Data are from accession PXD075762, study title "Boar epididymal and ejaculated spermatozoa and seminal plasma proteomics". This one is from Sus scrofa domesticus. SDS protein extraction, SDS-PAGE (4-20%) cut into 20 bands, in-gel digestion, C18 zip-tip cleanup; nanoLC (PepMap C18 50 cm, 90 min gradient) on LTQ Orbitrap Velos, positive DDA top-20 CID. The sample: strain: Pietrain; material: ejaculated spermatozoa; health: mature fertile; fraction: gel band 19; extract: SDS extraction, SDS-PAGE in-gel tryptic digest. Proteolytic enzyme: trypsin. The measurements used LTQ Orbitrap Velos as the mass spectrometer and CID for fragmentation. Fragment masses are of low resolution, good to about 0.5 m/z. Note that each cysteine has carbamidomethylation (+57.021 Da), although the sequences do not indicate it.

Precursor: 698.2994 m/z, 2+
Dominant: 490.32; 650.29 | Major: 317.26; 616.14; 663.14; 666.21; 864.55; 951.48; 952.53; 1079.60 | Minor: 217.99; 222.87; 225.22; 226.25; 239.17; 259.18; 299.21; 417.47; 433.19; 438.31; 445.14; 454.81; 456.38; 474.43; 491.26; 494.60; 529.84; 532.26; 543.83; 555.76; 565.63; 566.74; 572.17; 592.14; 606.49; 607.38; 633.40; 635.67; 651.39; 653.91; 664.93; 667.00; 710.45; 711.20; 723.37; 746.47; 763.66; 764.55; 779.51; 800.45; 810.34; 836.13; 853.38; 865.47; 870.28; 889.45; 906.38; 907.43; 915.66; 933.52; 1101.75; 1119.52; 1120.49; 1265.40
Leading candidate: GCVQSTLCGREE
Reliability: highly likely
Modified residues: only the fixed ones
Calculated monoisotopic mass: 1394.5918 Da
Intensity explained: 55%
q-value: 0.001
Protein match: Sperm acrosome associated 4 (SPACA4, D5K890)
Location: 64-75
Species: Sus scrofa
Specificity: one end was not made by the enzyme
Residues whose order the peaks leave open: G1-C2
Assigned peaks: 217.99 -> b2+, 259.18 -> y2-H2O+, 299.21 -> b3-H2O+, 317.26 -> b3+, 417.47 -> a4+, 433.19 -> y3+, 445.14 -> b4+, 490.32 -> y4+, 491.26 -> y4+ iso1, 532.26 -> b5+, 633.40 -> b6+, 650.29 -> y5+, 651.39 -> y5+ iso1, 746.47 -> b7+, 763.66 -> y6+, 864.55 -> y7+, 865.47 -> y7+ iso1, 889.45 -> b8-NH3+, 906.38 -> b8+, 933.52 -> y8-H2O+, 951.48 -> y8+, 952.53 -> y8+ iso1, 1079.60 -> y9+, 1119.52 -> b10+, 1120.49 -> b10+ iso1